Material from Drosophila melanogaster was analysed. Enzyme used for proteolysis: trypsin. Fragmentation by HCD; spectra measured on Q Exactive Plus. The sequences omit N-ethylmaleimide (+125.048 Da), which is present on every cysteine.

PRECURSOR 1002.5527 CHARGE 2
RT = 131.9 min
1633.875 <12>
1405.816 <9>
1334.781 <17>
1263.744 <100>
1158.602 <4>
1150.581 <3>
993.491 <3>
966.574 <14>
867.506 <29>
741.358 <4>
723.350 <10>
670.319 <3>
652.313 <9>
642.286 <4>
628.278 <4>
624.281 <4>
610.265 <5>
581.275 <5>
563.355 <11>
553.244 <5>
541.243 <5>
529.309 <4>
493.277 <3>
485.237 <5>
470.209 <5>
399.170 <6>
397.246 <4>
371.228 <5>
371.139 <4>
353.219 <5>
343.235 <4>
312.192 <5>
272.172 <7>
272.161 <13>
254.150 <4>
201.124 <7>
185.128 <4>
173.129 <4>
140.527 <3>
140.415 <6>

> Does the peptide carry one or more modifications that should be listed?
None to report.

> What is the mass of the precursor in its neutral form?
The neutral mass is 2003.091 Da, from (m/z − 1.00728) × 2.

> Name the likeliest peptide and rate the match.
SIAVCAAPTVVPLGASAVPR [almost certain, 99%]

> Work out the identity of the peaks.
173.129 is a2+; 185.128 is int(IA); 201.124 is b2+; 254.150 is b3-H2O+; 272.161 is b3+; 272.172 is y2+; 343.235 is a4+; 353.219 is b4-H2O+; 371.139 is int(CAA); 371.228 is b4+; 397.246 is int(PTVV); 399.170 is int(AVC); 470.209 is int(AVCA); 529.309 is y5+; 581.275 is b5-H2O+; 652.313 is b6-H2O+; 670.319 is b6+; 723.350 is b7-H2O+; 741.358 is b7+; 867.506 is y9+; 966.574 is y10+; 1263.744 is y13+; 1334.781 is y14+; 1405.816 is y15+; 1633.875 is b17+